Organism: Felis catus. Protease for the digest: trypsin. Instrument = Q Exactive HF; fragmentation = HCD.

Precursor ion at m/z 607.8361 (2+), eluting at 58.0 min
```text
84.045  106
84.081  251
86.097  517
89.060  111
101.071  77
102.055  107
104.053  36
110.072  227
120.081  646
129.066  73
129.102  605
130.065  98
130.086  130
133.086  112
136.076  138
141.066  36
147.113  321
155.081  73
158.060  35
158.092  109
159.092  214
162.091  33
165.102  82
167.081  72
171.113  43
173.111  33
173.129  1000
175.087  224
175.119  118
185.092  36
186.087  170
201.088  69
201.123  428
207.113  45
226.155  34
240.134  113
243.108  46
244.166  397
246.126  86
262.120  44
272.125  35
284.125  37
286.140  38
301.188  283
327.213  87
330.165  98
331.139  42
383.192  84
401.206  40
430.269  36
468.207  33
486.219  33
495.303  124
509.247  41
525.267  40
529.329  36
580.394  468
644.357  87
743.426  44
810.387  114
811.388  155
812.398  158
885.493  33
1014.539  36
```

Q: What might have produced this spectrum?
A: SLEAAVDVSVPK
Confidence in the match: almost certain
Could also be: nothing close

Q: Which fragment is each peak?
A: 147.113 y1; 244.166 y2; 430.269 y4; 529.329 y5; 644.357 y6; 743.426 y7; 885.493 y9; 1014.539 y10; 201.123 b2; 330.165 b3; 401.206 b4; 129.102 y1-H2O; 130.086 y1-NH3; 226.155 y2-H2O; 383.192 b4-H2O; 173.129 a2; 272.125 int(EAA); 286.140 int(AVD); 84.045 E-H2O immonium; 84.081 K-NH3 immonium; 86.097 L/I immonium; 102.055 E immonium

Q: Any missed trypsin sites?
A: No, none.

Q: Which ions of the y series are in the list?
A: y1, y2, y4, y5, y6, y7, y9 and y10.

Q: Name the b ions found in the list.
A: b2, b3 and b4.